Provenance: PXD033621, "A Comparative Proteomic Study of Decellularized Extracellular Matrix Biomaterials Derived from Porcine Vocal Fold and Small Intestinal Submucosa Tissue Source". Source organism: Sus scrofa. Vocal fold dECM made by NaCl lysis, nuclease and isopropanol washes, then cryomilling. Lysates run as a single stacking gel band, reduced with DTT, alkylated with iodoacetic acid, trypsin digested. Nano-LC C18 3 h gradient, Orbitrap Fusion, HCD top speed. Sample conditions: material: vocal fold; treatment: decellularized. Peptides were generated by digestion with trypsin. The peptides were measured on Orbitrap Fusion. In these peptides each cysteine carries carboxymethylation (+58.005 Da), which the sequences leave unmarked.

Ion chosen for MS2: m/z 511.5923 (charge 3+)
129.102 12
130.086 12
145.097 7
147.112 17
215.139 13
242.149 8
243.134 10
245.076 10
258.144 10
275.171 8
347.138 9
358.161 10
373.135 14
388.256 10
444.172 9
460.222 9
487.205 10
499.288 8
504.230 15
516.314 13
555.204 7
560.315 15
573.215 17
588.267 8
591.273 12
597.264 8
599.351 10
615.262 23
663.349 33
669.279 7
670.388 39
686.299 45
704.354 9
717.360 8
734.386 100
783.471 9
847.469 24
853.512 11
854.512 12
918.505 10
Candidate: IEDEQALAM(+15.99)QLQK (prob. 99%)
Modified residues: oxidation on M9
Calculated monoisotopic mass: 1531.7552 Da
Intensity explained: 82%
Bond coverage: 11 of 12
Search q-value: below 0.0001
Precursor neutral mass: 1531.755 Da
Peak annotations:
129.102: y1-H2O
130.086: y1-NH3
147.112: y1
215.139: a2
242.149: internal QL
243.134: b2
245.076: internal ED
258.144: y2-NH3
275.171: y2
347.138: internal AM(+15.99)Q
358.161: b3
373.135: internal DEQ
388.256: y3
444.172: internal DEQA
460.222: internal LAM(+15.99)Q
487.205: b4
499.288: y4-NH3
516.314: y4
599.351: y5-CH4SO
615.262: b5
663.349: y5
669.279: b6-NH3
670.388: y6-CH4SO
686.299: b6
717.360: y6-NH3
734.386: y6
783.471: y7-CH4SO
847.469: y7
854.512: y8-CH4SO
918.505: y8